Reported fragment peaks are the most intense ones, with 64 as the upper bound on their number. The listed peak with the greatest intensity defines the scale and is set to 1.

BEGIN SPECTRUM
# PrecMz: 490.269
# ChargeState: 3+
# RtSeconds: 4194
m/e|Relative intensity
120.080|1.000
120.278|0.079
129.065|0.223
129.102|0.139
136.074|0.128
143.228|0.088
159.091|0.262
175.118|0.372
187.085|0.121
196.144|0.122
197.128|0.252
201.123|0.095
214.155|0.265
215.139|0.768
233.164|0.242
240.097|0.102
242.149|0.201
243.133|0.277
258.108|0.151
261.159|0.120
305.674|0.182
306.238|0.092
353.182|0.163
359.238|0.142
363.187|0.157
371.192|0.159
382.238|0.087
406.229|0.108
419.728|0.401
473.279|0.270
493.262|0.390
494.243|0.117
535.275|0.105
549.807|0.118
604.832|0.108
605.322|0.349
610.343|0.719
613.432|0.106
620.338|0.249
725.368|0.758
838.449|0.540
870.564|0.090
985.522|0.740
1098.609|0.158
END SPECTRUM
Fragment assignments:
175.118  y(1)
359.238  y(3)
473.279  y(4)
610.343  y(5)
305.674  y(5)++
725.368  y(6)
363.187  y(6)++
838.449  y(7)
419.728  y(7)++
985.522  y(8)
493.262  y(8)++
1098.609  y(9)
549.807  y(9)++
243.133  b(2)
371.192  b(3)
604.832  y(10)-H2O++
605.322  y(10)-NH3++
353.182  b(3)-H2O
215.139  a(2)
214.155  int(QL-CO)
233.164  int(LF-CO)
240.097  int(EQ-H2O)
242.149  int(QL)
258.108  int(EQ)
261.159  int(LF)
120.080  imm F
Peptide matches:
1) LEQLFLDHNALR [0.99]
Molecular formula: C66H105N19O19; Explained intensity: 78%; Bond coverage: 9 of 11; From protein: Platelet glycoprotein V (GP5, P40197); Protein positions: 124-135; Species: Homo sapiens; Termini: one end was not made by the enzyme

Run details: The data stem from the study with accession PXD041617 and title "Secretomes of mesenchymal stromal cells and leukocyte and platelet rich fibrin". Species sampled: Homo sapiens. Experimental condition: material: L-PRF conditioned medium; extract: conditioned medium, 3 kDa ultrafiltration. The digesting enzyme was trypsin. The instrument was LTQ Orbitrap Elite, and the fragmentation method was HCD.